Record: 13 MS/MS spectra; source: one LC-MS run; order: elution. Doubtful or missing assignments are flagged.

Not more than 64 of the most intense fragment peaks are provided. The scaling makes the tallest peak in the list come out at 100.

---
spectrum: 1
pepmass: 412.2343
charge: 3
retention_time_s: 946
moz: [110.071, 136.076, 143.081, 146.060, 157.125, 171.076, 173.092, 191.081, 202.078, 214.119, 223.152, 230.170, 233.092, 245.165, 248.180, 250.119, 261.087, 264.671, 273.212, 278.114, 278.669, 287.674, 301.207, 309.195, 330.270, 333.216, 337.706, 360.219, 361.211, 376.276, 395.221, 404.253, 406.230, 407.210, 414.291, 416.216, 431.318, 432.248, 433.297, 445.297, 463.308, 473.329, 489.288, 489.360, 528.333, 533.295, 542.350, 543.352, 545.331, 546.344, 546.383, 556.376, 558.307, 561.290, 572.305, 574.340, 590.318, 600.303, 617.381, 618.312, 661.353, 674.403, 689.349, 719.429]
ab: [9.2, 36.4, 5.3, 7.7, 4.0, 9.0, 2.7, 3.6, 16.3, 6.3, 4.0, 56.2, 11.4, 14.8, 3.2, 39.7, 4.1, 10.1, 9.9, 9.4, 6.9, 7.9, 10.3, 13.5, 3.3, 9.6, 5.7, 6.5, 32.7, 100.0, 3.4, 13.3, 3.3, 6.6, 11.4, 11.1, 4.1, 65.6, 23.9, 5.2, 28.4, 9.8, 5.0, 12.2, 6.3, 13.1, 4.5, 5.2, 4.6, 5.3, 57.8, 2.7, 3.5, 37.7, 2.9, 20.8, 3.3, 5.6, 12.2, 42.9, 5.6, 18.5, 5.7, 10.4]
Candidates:
* [TMT6plex]-MAEGAT[Dehydrated]SK[TMT6plex] (fairly high)
* [TMT6plex]-MAEGATS[Dehydrated]K[TMT6plex] (very low)
Localization is not certain.
PTMs: a TMT 6/10/11-plex tag on the N-terminus, dehydration on T6 and a TMT 6/10/11-plex tag on K8 | Chemical formula: C47[13C]8H93N11[15N]2O16S
Marked peaks (top candidate):
376.276	y1
463.308	y2
546.344	y3
617.381	y4
309.195	y4(2+)
674.403	y5
337.706	y5(2+)
361.211	b1
432.248	b2
561.290	b3
618.312	b4
689.349	b5
445.297	y2-H2O
223.152	y2-H2O(2+)
528.333	y3-H2O
264.671	y3-H2O(2+)
600.303	b4-H2O
333.216	a1
404.253	a2
533.295	a3
590.318	a4
661.353	a5
406.230	prec-H2O(3+)
143.081	internal T[Dehydrated]S-CO
171.076	internal T[Dehydrated]S
230.170	intact tag

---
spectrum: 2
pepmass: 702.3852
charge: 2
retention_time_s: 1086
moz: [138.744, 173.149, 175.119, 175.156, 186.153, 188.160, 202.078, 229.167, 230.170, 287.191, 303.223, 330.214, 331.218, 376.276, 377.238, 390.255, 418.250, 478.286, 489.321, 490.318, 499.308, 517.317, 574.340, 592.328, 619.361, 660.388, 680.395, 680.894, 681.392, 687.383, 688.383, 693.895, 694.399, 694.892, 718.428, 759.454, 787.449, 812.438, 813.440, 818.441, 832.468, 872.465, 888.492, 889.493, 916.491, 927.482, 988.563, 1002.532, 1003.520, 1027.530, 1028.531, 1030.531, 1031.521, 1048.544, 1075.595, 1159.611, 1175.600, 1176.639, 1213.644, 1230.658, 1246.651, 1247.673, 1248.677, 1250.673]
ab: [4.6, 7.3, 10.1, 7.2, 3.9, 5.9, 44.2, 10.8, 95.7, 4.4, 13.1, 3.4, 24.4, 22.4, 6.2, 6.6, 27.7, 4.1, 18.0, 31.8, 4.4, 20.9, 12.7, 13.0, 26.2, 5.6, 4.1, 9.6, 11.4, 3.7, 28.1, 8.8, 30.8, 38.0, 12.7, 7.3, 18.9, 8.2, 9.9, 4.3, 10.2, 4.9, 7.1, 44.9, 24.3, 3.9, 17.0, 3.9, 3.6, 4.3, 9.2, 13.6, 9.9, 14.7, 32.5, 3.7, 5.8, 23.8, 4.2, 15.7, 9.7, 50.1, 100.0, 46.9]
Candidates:
* [TMT6plex]-FTNPQGQQVR (low)
Marked peaks:
175.119	y1
812.438	y7
1027.530	y9
377.238	b1
478.286	b2
592.328	b3
230.170	intact tag

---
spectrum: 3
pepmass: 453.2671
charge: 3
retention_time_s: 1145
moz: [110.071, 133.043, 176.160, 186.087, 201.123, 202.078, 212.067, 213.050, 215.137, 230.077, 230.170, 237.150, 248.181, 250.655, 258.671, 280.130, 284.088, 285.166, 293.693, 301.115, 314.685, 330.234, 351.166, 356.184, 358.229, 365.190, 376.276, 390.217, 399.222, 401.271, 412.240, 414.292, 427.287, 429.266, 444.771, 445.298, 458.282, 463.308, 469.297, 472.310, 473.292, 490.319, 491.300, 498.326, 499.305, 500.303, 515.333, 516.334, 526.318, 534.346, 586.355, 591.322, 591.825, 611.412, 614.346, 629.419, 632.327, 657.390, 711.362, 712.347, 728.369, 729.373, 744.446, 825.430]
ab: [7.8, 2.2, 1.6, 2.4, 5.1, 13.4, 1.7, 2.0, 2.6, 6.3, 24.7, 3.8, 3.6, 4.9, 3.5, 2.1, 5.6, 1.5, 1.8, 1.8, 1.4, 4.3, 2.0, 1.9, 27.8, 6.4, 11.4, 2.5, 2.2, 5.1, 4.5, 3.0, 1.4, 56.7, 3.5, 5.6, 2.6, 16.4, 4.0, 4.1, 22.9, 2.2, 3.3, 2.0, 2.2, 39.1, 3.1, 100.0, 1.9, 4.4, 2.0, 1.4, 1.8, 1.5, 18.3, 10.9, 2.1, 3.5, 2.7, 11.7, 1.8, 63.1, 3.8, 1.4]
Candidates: unassigned

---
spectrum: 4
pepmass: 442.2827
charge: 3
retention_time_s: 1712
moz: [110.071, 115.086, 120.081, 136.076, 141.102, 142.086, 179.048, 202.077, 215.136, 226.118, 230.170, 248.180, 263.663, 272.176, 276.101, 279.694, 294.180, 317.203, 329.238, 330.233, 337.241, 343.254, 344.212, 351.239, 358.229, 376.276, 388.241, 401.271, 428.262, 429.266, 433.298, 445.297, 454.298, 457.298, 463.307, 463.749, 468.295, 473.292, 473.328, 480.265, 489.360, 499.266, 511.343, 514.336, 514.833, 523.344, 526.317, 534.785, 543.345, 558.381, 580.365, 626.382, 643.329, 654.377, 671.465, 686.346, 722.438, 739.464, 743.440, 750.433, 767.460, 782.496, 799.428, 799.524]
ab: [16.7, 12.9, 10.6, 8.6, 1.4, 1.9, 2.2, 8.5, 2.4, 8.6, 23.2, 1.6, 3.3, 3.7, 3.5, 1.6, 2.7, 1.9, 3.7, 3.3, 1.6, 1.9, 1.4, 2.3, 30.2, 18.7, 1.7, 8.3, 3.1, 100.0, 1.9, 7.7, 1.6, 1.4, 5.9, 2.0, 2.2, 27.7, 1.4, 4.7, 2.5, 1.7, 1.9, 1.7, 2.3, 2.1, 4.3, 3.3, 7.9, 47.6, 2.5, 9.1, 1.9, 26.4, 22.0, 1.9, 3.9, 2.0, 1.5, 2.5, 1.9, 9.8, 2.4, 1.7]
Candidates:
* [TMT6plex]-QAPQLLS[Dehydrated]K[TMT6plex] (medium)
Marked peaks:
376.276	y1
445.297	y2
558.381	y3
279.694	y3(2+)
671.465	y4
799.524	y5
358.229	b1
429.266	b2
526.317	b3
654.377	b4
767.460	b5
782.496	y5-NH3
750.433	b5-NH3
330.233	a1
401.271	a2
626.382	a4
739.464	a5
226.118	internal PQ
230.170	intact tag

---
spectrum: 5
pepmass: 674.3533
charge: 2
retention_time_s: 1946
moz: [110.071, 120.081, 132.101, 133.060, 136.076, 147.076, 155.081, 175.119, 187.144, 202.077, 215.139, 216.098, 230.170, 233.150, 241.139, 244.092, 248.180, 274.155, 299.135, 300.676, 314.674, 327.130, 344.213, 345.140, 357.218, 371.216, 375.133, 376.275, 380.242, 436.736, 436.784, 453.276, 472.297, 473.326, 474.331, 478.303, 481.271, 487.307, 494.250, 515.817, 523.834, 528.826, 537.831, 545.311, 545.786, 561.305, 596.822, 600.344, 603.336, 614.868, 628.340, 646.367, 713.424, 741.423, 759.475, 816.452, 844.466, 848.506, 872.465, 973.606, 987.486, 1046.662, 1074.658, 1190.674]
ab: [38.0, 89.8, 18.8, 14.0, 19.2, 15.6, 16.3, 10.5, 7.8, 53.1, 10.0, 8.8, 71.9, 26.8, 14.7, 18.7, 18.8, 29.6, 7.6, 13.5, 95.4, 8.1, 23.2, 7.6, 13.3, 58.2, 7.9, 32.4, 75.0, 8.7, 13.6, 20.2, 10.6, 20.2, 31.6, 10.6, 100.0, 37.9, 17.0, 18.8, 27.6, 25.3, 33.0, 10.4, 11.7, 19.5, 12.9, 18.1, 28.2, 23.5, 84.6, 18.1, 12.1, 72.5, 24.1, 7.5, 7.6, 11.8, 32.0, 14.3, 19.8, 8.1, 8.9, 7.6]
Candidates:
* [TMT6plex]-NHFLMN[Deamidated]QTL (fairly high)
PTMs: a TMT 6/10/11-plex tag on the N-terminus and deamidation on N6 | Chemical formula: C57[13C]4H95N14[15N]O17S
Marked peaks:
132.101	y1
233.150	y2
344.213	b1
481.271	b2
628.340	b3
741.423	b4
371.216	b4(2+)
872.465	b5
436.736	b5(2+)
987.486	b6
494.250	b6(2+)
215.139	y2-H2O
453.276	a2
600.344	a3
713.424	a4
844.466	a5
327.130	internal N[Deamidated]QT-H2O
345.140	internal N[Deamidated]QT
375.133	internal MN[Deamidated]Q
110.071	imm(H)
120.081	imm(F)
230.170	intact tag

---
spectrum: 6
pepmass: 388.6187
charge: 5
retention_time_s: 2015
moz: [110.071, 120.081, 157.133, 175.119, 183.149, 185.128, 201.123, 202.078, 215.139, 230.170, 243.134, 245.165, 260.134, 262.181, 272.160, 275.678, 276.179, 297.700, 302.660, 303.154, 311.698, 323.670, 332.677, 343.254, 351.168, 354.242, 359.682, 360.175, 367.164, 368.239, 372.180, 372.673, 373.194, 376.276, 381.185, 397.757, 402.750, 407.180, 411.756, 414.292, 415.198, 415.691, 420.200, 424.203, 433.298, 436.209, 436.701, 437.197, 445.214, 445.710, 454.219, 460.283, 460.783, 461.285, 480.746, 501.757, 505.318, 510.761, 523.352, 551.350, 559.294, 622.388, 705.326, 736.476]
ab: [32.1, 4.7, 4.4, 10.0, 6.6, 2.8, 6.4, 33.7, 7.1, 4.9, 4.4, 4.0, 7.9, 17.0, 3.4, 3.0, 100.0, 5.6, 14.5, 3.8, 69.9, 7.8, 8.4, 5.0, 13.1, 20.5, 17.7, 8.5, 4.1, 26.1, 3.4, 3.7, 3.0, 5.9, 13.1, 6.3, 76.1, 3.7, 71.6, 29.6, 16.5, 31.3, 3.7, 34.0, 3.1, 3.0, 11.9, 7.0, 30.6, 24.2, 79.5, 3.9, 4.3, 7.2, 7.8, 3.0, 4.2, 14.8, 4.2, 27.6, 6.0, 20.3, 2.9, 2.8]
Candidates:
* [TMT6plex]-LAHAISPIENPIQIR with a calcium ion in place of two protons (+37.947 Da); the site is not settled (fairly high)
Marked peaks:
175.119	y1
454.219	y7(2+)
510.761	y8(2+)
343.254	b1
414.292	b2
551.350	b3
276.179	b3(2+)
622.388	b4
311.698	b4(2+)
368.239	b5(2+)
411.756	b6(2+)
460.283	b7(2+)
445.214	y7-H2O(2+)
445.710	y7-NH3(2+)
501.757	y8-H2O(2+)
402.750	b6-H2O(2+)
523.352	a3
157.133	internal AI-CO
185.128	internal AI
201.123	internal IS
272.160	internal AIS
110.071	imm(H)
230.170	intact tag
460.783	b7(2+) iso1

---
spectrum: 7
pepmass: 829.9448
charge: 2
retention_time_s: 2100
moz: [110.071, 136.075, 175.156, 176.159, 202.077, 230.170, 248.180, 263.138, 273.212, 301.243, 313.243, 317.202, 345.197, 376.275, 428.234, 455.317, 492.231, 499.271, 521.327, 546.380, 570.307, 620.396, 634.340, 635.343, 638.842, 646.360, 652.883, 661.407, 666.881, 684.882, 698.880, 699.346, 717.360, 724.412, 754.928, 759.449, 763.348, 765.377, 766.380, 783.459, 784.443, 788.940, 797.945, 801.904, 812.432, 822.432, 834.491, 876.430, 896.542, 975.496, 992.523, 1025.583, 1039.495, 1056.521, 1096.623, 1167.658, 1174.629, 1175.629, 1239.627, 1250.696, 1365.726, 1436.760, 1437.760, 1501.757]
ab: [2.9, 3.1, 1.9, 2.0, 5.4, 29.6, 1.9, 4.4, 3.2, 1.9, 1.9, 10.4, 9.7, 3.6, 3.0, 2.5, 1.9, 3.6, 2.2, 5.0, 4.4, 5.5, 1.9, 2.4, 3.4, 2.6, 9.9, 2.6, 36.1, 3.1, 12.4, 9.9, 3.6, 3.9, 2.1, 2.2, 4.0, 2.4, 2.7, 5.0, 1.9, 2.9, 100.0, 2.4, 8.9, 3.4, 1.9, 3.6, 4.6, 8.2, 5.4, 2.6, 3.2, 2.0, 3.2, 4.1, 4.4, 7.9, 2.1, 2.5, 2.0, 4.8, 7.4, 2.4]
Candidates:
* [TMT6plex]-DM[Oxidation]AAELYK[TMT6plex]PF (high)
PTMs: a TMT 6/10/11-plex tag on the N-terminus, oxidation on M2 and a TMT 6/10/11-plex tag on K8 | Chemical formula: C71[13C]8H121N13[15N]2O21S
Marked peaks:
263.138	y2
620.396	y3
783.459	y4
896.542	y5
1025.583	y6
1096.623	y7
1167.658	y8
345.197	b1
492.231	b2
763.348	b5
876.430	b6
1039.495	b7
698.880	b8(2+)
1250.696	y9-CH4SO
428.234	b2-CH4SO
499.271	b3-CH4SO
570.307	b4-CH4SO
699.346	b5-CH4SO
812.432	b6-CH4SO
975.496	b7-CH4SO
317.202	a1
797.945	prec-CH4SO(2+)
136.075	imm(Y)
230.170	intact tag

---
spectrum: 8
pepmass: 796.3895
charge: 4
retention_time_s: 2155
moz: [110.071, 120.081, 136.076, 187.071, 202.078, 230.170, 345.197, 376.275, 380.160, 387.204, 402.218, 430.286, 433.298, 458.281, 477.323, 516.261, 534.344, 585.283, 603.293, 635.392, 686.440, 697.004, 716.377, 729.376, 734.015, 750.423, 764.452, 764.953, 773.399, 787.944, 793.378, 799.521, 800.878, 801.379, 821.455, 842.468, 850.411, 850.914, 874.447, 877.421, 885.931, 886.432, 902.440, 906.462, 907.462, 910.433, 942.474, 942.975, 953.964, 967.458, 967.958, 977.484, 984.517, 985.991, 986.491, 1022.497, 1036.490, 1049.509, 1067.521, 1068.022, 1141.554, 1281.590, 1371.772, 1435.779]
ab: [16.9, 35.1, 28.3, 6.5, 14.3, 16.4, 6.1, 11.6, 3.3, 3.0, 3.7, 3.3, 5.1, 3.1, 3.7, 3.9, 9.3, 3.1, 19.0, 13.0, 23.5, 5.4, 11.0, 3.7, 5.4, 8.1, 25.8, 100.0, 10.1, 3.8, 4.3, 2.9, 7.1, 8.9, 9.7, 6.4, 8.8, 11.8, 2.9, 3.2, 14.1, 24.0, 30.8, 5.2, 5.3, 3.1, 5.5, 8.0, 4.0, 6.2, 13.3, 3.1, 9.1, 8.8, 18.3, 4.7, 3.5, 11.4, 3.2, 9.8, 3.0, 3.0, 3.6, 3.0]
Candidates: no reliable match

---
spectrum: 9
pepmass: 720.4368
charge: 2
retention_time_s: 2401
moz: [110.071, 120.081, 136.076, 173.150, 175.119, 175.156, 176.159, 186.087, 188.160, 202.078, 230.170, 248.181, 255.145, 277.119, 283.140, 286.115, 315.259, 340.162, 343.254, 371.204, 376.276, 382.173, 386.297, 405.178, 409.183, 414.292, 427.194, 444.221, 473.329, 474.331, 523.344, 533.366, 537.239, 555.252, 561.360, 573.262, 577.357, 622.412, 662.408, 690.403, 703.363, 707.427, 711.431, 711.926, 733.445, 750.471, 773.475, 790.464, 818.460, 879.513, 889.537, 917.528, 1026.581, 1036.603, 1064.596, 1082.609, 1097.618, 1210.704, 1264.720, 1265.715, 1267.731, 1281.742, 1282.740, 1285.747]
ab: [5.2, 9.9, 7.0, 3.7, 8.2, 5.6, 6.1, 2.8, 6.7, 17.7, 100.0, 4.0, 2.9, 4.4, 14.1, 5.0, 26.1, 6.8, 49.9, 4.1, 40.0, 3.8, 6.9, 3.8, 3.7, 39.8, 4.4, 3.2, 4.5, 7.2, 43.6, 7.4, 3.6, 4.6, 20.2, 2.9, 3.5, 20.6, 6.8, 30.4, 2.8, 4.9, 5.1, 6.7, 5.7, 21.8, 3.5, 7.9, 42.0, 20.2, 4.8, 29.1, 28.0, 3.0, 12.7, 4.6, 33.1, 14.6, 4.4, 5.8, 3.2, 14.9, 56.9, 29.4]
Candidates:
* [TMT6plex]-LAFEQVFK[TMT6plex] (high)
PTMs: a TMT 6/10/11-plex tag on the N-terminus and a TMT 6/10/11-plex tag on K8 | Chemical formula: C64[13C]8H112N12[15N]2O16
Marked peaks:
376.276	y1
523.344	y2
622.412	y3
750.471	y4
879.513	y5
1026.581	y6
1097.618	y7
343.254	b1
414.292	b2
561.360	b3
690.403	b4
818.460	b5
917.528	b6
1064.596	b7
733.445	y4-NH3
315.259	a1
386.297	a2
533.366	a3
662.408	a4
790.464	a5
889.537	a6
1036.603	a7
711.431	prec-H2O(2+)
711.926	prec-NH3(2+)
277.119	internal FE
405.178	internal FEQ
120.081	imm(F)
230.170	intact tag

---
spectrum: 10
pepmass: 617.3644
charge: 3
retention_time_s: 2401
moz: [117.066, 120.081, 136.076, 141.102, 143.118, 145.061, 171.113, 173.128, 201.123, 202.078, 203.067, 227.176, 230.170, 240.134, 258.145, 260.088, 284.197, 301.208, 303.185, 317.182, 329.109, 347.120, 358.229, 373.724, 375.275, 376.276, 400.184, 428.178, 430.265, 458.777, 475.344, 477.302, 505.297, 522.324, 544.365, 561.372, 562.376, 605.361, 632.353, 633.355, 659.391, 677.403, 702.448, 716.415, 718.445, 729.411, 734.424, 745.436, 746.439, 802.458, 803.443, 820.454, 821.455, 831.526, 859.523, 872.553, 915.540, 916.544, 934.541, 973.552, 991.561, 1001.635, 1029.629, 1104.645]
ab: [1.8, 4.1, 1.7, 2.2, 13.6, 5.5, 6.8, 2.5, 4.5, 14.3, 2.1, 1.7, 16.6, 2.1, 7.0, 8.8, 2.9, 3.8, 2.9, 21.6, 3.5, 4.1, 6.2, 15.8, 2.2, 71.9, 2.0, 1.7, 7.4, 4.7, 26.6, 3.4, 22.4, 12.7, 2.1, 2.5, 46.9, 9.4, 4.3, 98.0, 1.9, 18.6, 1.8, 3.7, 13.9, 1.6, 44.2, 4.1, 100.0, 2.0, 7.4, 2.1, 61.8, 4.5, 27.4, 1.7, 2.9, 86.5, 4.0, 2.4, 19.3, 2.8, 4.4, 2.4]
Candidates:
* [TMT6plex]-AGFQLLGVSGDTVK[TMT6plex] (fairly high)
PTMs: a TMT 6/10/11-plex tag on the N-terminus and a TMT 6/10/11-plex tag on K14 | Chemical formula: C78[13C]8H142N18[15N]2O24
Marked peaks:
376.276	y1
475.344	y2
934.541	y7
991.561	y8
1104.645	y9
301.208	b1
358.229	b2
505.297	b3
633.355	b4
746.439	b5
859.523	b6
916.544	b7
973.552	y8-H2O
729.411	b5-NH3
477.302	a3
605.361	a4
718.445	a5
831.526	a6
117.066	internal SG-CO
143.118	internal LG-CO
145.061	internal SG
171.113	internal LG
173.128	internal TV-CO
201.123	internal TV
227.176	internal LL
260.088	internal SGD
284.197	internal LLG
120.081	imm(F)
230.170	intact tag

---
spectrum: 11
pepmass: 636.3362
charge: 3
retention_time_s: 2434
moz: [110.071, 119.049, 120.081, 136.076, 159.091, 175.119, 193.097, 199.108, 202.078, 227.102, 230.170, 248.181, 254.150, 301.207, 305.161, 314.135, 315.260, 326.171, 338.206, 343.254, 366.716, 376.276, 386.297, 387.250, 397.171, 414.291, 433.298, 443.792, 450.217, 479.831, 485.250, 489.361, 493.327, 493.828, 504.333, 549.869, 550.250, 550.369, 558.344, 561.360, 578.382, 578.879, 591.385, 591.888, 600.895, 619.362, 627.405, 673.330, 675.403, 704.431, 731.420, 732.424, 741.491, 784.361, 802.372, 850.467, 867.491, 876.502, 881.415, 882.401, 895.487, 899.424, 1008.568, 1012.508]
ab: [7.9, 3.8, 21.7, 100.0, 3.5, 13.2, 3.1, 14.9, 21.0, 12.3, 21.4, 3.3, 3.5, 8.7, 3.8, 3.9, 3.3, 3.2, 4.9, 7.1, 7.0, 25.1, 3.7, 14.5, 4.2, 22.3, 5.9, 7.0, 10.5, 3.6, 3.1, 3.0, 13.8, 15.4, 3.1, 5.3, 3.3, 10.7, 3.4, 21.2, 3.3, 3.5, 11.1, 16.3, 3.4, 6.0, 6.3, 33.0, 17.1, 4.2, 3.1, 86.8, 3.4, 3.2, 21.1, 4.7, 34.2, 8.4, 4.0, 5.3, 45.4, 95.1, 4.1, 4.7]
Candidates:
* [TMT6plex]-ALFNGYIPESTYFR (high)
PTMs: a TMT 6/10/11-plex tag on the N-terminus | Chemical formula: C88[13C]4H132N19[15N]O24
Marked peaks:
175.119	y1
485.250	y3
673.330	y5
802.372	y6
899.424	y7
450.217	y7(2+)
1012.508	y8
301.207	b1
414.291	b2
561.360	b3
675.403	b4
732.424	b5
895.487	b6
1008.568	b7
305.161	y2-NH3
784.361	y6-H2O
881.415	y7-H2O
882.401	y7-NH3
386.297	a2
704.431	a5
867.491	a6
199.108	internal PE-CO
227.102	internal PE
314.135	internal PES
120.081	imm(F)
136.076	imm(Y)
230.170	intact tag

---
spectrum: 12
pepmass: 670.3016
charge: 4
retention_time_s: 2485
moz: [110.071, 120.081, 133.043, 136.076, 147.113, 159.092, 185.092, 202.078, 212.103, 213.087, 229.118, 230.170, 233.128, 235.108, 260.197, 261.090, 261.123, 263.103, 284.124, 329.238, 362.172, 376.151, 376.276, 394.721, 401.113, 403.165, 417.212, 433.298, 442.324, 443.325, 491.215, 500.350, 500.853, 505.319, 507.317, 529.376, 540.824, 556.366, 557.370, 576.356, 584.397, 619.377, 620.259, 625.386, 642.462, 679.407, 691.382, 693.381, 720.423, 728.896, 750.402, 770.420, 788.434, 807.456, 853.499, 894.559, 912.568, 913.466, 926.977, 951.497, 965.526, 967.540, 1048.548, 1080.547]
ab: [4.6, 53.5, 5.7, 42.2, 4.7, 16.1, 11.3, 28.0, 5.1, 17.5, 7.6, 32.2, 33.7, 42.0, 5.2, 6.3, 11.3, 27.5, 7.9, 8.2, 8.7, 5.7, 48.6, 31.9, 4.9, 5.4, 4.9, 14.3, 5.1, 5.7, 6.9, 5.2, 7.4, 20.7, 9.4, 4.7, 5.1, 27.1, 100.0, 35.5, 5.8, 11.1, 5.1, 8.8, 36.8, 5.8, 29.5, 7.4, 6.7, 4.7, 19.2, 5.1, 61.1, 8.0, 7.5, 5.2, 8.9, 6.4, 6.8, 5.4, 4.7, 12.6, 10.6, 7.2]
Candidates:
* DFVEEC[Carbamidomethyl]IEFMENSPYPDAEK[TMT6plex] (high)
PTMs: carbamidomethylation on C6 and a TMT 6/10/11-plex tag on K20 | Chemical formula: C115[13C]4H173N24[15N]O41S2
Marked peaks:
376.276	y1
505.319	y2
576.356	y3
691.382	y4
788.434	y5
394.721	y5(2+)
951.497	y6
1048.548	y7
263.103	b2
362.172	b3
491.215	b4
620.259	b5
770.420	y5-H2O
235.108	a2
185.092	internal SP
213.087	internal PD
229.118	internal VE
233.128	internal PY-CO
261.090	internal ME
261.123	internal PY
284.124	internal PDA
376.151	internal YPD
403.165	internal EC[Carbamidomethyl]I
120.081	imm(F)
133.043	imm(C(cam))
136.076	imm(Y)
230.170	intact tag

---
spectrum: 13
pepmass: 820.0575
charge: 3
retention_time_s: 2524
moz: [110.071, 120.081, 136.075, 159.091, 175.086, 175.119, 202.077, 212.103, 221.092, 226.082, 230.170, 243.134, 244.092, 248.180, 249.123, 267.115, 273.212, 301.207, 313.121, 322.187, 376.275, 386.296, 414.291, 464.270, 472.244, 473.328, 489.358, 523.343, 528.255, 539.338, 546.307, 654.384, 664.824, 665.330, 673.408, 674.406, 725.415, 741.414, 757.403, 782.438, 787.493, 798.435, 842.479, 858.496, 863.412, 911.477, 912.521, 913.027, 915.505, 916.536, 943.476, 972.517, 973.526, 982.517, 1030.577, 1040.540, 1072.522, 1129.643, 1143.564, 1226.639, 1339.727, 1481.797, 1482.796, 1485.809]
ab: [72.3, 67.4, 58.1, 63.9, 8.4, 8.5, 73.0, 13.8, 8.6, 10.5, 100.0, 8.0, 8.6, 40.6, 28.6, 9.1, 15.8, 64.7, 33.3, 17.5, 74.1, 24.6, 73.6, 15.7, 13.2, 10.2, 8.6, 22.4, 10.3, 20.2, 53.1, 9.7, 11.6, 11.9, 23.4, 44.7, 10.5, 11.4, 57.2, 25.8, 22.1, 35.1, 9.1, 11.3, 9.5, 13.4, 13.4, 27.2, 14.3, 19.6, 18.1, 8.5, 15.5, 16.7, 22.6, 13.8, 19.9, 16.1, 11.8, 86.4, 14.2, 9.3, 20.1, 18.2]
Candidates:
* [TMT6plex]-TTNPNWEAQGLNSENFIM[Oxidation]F (fairly high)
PTMs: a TMT 6/10/11-plex tag on the N-terminus and oxidation on M18 | Chemical formula: C106[13C]4H161N26[15N]O35S
Marked peaks:
313.121	y2
546.307	b3
757.403	b5
943.476	b6
1072.522	b7
1143.564	b8
249.123	y2-CH4SO
120.081	imm(F)
159.091	imm(W)
230.170	intact tag

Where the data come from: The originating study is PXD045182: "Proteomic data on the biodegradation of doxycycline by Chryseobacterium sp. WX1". The sample was prepared from Chryseobacterium sp. P567. Sample details: strain: WX1; material: cells; time: 24 h; medium: doxycycline degradation medium. Proteolysis: trypsin. Instrument: Orbitrap Exploris 480 (fragmentation by HCD).